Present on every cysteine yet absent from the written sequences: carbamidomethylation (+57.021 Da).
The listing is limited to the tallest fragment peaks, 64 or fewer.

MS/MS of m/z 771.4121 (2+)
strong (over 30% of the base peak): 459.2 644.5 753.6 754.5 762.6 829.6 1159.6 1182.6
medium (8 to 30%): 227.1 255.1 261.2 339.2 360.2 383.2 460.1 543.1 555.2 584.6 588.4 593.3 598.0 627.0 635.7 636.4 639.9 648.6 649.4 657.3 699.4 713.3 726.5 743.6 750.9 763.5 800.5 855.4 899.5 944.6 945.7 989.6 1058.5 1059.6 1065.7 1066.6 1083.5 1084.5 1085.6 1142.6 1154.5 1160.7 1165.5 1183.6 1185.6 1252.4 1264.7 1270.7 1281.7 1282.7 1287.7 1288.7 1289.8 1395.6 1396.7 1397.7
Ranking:
#1 [Delta:H(2)C(2)]-EVQTNDLKEVVNK	0.90
Precursor mass error: -0.0 ppm
Share of listed intensity explained: 53%
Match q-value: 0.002
Protein: Small ribosomal subunit protein eS1 (RPS3A, P61247)
Location: 175-187
Organism: Homo sapiens
Measured neutral mass: 1540.810 Da
Residues the ladder does not order: E1-V2, L7-K8
What each peak is:
| m/z | ion |
|---|---|
| 261.2 | y2 |
| 360.2 | y3 |
| 459.2 | y4 |
| 588.4 | y5 |
| 829.6 | y7 |
| 944.6 | y8 |
| 1058.5 | y9 |
| 1159.6 | y10 |
| 1287.7 | y11 |
| 644.5 | y11 2+ |
| 255.1 | b2 |
| 383.2 | b3 |
| 713.3 | b6 |
| 1083.5 | b9 |
| 1182.6 | b10 |
| 1281.7 | b11 |
| 1395.6 | b12 |
| 699.4 | y6-NH3 |
| 1142.6 | y10-NH3 |
| 1270.7 | y11-NH3 |
| 1165.5 | b10-NH3 |
| 1264.7 | b11-NH3 |
| 227.1 | a2 |
| 1154.5 | a10 |
| 762.6 | parent-H2O 2+ |
| 460.1 | y4 isotope |
| 1059.6 | y9 isotope |
| 1160.7 | y10 isotope |
| 1183.6 | b10 isotope |
| 1288.7 | y11 isotope |
| 1396.7 | b12 isotope |

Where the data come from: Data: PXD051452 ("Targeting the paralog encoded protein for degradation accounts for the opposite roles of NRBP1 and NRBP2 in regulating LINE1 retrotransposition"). Biological source: Homo sapiens. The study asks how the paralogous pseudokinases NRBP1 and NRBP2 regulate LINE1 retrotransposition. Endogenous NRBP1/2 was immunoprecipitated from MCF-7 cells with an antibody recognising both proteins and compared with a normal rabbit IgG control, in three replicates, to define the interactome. The proteins had been digested by trypsin. Expect fragment mass errors of up to 0.5 m/z.